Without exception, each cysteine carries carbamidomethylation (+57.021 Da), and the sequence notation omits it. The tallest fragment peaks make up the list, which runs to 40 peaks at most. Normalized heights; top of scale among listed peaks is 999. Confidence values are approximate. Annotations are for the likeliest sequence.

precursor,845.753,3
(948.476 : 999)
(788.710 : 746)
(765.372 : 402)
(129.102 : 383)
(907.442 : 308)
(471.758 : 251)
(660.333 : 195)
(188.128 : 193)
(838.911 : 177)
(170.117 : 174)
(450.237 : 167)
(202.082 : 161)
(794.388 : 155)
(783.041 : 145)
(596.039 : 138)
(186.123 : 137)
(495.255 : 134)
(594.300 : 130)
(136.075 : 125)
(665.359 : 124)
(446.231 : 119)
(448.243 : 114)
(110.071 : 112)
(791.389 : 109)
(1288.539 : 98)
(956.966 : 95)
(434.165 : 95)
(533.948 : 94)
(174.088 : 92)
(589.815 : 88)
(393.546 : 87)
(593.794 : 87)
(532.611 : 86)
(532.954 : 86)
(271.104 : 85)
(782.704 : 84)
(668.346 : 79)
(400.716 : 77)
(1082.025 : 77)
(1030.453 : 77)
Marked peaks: imm H at 110.071, y(1)-H2O at 129.102, imm Y at 136.075, y(4) at 495.255, y(6) at 665.359, y(23)+++ at 788.710, y(17)++ at 838.911, y(18)++ at 907.442, y(9) at 948.476, y(21)++ at 1082.025
Possible sequences:
* [+43.0058]-KNSSYVHGGLDSNGKPADAVYGQK, probability 0.85
Mods: carbamylation on the N-terminus | Formula: C108H167N33O38 | Cleavages seen: 7 of 23 | Protein's organism: Homo sapiens | Measured neutral mass: 2534.237 Da | Order taken from the database: N2-S3, S4-V6, G8-K15, P16-D18, A19-V20, Y21-K24

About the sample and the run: Origin (species): Homo sapiens. The sample: material: cultured cells; method: SILAC triplex (light, medium, heavy), Q Exactive HCD DDA; mixed cell types: embryonic stem cells, embryonic stem cell-derived MSC, bone marrow-derived MSC; extract: nuclear protein fraction; fraction: 7. Fragmentation mode: HCD.